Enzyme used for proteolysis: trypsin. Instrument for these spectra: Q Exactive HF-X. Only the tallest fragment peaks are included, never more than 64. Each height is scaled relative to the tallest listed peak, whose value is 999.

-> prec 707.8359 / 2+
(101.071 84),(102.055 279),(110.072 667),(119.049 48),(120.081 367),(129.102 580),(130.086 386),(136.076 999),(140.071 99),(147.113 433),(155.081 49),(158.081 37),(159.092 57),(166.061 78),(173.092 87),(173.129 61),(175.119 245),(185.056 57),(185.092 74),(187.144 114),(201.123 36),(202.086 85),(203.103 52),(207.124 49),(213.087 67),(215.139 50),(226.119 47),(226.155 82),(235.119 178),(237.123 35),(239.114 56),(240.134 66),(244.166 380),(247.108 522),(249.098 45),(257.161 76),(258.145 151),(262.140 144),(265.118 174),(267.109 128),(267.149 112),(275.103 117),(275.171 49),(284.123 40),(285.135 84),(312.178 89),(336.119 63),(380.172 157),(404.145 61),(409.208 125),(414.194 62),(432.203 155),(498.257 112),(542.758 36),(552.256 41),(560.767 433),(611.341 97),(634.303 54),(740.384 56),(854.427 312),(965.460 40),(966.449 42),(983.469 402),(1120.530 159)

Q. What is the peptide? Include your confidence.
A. FFHENEIWHR, probability 0.99

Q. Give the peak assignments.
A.
102.055  immonium E
110.072  immonium H
120.081  immonium F
159.092  immonium W
175.119  y(1)
267.149  a(2)
312.178  y(2)
414.194  b(3)-H2O
432.203  b(3)
498.257  y(3)
552.256  b(8)^2+
560.767  y(8)^2+
611.341  y(4)
634.303  y(9)^2+
740.384  y(5)
854.427  y(6)
965.460  y(7)-H2O
966.449  y(7)-NH3
983.469  y(7)
1120.530  y(8)

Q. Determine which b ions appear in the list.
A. b3 and b8.

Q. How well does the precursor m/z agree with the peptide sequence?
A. The mass error is -0.4 ppm, as the calculated m/z is 707.8362.

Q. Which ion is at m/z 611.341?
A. For m/z 611.341, the assignment is y(4): the last 4 residues (IWHR), charge 1+.